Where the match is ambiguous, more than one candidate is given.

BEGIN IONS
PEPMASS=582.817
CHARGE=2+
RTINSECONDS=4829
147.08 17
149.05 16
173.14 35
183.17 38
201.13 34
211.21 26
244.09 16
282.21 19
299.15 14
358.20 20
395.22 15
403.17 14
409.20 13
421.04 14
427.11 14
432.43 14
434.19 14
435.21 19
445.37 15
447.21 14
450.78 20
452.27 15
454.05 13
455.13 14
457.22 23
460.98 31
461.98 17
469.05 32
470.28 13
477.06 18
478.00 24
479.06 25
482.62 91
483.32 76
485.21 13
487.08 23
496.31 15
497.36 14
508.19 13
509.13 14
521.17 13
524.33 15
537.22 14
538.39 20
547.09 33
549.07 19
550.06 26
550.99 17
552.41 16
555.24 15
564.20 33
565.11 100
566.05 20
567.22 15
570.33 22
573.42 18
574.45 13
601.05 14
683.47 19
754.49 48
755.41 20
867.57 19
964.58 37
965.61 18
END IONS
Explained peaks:
358.20,y3
457.22,y4
570.33,y5
683.47,y6
754.49,y7
867.57,y8
964.58,y9
201.13,b2
183.17,b2-18
173.14,a2
755.41,y7 isotope
965.61,y9 isotope
Sequences that fit:
  AEPLALIVSHD (99%)
PTMs: none | Calculated mass: 1163.6186 Da | Matched intensity: 23% | Neutral mass: 1163.619 Da | Specificity: one end was not made by the enzyme | Residues the ladder does not order: A1-E2, S9-D11

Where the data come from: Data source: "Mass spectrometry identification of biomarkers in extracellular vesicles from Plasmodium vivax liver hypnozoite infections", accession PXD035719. Sample details: material: plasma extracellular vesicles. Digestion was done with trypsin. Fragmentation by HCD; spectra measured on Orbitrap Fusion Lumos. The fragment scans are low resolution (about ±0.5 m/z).